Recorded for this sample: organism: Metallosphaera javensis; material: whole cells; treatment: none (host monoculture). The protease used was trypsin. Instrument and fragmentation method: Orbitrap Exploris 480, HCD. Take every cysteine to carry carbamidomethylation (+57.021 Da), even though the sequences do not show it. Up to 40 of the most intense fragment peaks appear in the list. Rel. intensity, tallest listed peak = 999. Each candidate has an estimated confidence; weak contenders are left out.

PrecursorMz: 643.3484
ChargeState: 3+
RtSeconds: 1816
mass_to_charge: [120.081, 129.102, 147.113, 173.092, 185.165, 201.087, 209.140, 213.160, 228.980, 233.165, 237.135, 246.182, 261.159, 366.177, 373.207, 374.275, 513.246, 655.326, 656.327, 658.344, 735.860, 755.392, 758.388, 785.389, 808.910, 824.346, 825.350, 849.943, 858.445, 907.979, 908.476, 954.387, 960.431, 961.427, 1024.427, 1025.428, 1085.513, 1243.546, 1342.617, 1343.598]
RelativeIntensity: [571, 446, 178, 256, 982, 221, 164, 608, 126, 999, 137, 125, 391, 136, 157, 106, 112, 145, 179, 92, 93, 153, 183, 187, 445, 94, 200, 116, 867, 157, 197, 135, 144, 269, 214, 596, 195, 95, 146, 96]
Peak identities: 147.113 = y1 +K, 246.182 = y2 +V, 374.275 = y3 +K, 658.344 = y11 2+, 758.388 = y13 2+ +AE, 808.910 = y14 2+ +T, 858.445 = y15 2+ +V, 907.979 = y16 2+ +V, 213.160 = b2 +IV, 129.102 = y1-H2O, 185.165 = a2, 908.476 = y16 2+ isotope
Shortlist:
1. IVVTAEIRPSEDEDKVK (prob. 99%)
Mods: none; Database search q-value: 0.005